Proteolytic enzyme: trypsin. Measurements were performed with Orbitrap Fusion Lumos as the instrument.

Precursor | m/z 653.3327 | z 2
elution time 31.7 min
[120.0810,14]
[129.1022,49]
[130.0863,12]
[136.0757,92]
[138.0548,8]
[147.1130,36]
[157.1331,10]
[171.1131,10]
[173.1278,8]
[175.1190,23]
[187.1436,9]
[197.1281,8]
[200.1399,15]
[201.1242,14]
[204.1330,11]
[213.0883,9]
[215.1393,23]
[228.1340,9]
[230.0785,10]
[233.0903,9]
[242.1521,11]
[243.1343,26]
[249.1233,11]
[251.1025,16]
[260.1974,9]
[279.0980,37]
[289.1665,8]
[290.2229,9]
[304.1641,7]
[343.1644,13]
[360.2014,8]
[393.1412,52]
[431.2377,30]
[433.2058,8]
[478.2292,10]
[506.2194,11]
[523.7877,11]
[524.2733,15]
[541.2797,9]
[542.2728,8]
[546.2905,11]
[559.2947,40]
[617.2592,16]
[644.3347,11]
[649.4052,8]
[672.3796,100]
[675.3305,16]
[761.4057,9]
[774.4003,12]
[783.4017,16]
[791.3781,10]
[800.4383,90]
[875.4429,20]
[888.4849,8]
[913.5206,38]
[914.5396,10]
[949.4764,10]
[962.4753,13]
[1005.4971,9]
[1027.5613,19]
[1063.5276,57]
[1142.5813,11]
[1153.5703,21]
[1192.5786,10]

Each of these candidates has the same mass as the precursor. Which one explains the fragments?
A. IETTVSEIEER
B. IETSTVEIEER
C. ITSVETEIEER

B, i.e. IETSTVEIEER. Totals of matched b and y ions: 9 for A, 11 for B and 7 for C.

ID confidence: very strong, 99%
Annotated peaks: 175.12 (y1); 304.16 (y2); 433.21 (y3); 546.29 (y4); 675.33 (y5); 774.40 (y6); 875.44 (y7); 962.48 (y8); 1063.53 (y9); 1192.58 (y10); 243.13 (b2); 215.14 (a2); 644.33 (precursor-H2O++)